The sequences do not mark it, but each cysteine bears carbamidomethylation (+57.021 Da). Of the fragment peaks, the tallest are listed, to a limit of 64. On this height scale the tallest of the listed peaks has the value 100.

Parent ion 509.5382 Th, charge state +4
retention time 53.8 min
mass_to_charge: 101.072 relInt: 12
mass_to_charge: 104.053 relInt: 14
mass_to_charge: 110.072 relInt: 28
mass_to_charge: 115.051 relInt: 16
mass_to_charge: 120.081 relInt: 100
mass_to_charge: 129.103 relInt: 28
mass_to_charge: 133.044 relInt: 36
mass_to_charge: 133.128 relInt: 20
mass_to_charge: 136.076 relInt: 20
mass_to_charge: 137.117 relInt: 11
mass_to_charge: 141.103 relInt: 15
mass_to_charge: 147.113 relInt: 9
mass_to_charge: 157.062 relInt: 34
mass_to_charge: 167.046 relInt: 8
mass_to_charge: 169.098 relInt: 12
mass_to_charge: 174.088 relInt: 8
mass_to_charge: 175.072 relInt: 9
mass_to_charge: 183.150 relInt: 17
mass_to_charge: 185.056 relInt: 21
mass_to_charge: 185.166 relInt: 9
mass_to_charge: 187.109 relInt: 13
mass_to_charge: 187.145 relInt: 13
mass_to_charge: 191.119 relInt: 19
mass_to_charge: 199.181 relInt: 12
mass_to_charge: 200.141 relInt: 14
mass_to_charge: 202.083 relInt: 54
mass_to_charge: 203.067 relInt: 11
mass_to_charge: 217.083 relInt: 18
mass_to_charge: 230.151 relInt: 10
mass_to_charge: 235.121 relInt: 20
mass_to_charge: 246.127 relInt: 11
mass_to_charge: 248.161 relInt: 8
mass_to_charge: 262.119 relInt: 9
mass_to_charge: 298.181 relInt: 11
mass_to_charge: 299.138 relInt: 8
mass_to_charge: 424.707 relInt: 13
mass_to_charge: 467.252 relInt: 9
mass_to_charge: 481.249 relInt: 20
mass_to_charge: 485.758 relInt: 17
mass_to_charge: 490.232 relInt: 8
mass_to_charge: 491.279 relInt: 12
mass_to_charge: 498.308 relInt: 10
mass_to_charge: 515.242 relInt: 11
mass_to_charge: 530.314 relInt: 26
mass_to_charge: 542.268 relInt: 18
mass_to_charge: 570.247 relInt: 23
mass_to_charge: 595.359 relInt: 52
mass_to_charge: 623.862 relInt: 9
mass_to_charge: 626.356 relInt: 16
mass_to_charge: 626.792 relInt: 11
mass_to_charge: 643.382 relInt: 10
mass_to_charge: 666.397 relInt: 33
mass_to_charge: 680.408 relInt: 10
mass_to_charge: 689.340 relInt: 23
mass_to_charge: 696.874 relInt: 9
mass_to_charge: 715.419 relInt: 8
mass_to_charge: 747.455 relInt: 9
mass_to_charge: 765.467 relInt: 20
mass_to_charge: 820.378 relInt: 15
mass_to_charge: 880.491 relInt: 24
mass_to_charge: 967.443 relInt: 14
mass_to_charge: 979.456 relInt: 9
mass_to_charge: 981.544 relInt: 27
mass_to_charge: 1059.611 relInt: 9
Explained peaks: 147.113 = y1 +K; 248.161 = y2 +T; 498.308 = y4 +HL; 595.359 = y5 +P; 298.181 = y5^2; 666.397 = y6 +A; 765.467 = y7 +V; 880.491 = y8 +D; 981.544 = y9 +T; 491.279 = y9^2; 696.874 = y13^2; 202.083 = b2 +SN; 643.382 = b6; 129.103 = y1-18; 230.151 = y2-18; 747.455 = y7-18; 185.056 = b2-17; 626.356 = b6-17; 174.088 = a2; 299.138 = int(PSN); 110.072 = H immonium
Sequence: SNLTKVPSNITDVAPHLTK
Match confidence: 99%
Modifications: none
Monoisotopic mass: 2034.1110 Da
Precursor error: +6.3 ppm
Bonds covered: 10 of 18
Organism: Homo sapiens
Stretches of unproven order: S1-N2, L3-V6, P7-I10, H16-L17

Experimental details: Sample origin: Homo sapiens. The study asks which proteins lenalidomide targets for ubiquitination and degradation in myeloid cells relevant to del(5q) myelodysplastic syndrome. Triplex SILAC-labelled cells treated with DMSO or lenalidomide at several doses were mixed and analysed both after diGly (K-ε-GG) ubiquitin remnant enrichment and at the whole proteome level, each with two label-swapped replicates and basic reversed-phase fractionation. Experimental condition: extract: whole proteome; method: triplex SILAC (light/medium/heavy), basic reversed-phase fractionation, Q Exactive; silac mix: light DMSO, medium lenalidomide 1 uM, heavy lenalidomide 10 uM; fraction: 13. Protein digestion was performed with trypsin. Fragmentation was carried out by HCD.